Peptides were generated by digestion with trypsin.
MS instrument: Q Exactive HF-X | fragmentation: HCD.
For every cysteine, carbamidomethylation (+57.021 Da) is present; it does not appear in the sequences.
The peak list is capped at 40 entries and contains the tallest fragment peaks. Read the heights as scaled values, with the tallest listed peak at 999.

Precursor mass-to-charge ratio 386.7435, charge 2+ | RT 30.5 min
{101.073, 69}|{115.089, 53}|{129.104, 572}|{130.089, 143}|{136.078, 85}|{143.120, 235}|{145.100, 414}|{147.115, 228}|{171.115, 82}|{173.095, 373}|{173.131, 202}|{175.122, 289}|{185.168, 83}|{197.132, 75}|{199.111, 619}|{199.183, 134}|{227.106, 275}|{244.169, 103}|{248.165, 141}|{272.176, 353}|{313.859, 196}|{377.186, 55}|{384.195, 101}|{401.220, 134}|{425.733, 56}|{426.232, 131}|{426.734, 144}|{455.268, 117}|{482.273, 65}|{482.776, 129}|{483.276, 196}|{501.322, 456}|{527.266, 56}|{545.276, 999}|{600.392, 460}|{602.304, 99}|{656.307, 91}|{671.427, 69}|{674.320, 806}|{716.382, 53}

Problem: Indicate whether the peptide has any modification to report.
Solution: No reportable modification.

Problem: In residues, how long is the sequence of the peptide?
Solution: Peptide length = 7 residues.

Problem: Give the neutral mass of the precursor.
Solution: The expression (m/z − 1.00728) × 2 evaluates to 771.472 Da.

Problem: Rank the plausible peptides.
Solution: TAVLVNR
Conf.: fairly high

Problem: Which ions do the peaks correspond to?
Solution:
| m/z | ion |
|---|---|
| 175.122 | y(1) +R |
| 501.322 | y(4) +LVN |
| 600.392 | y(5) +V |
| 671.427 | y(6) +A |
| 173.095 | b(2) +TA |
| 145.100 | a(2) |
| 244.169 | a(3) |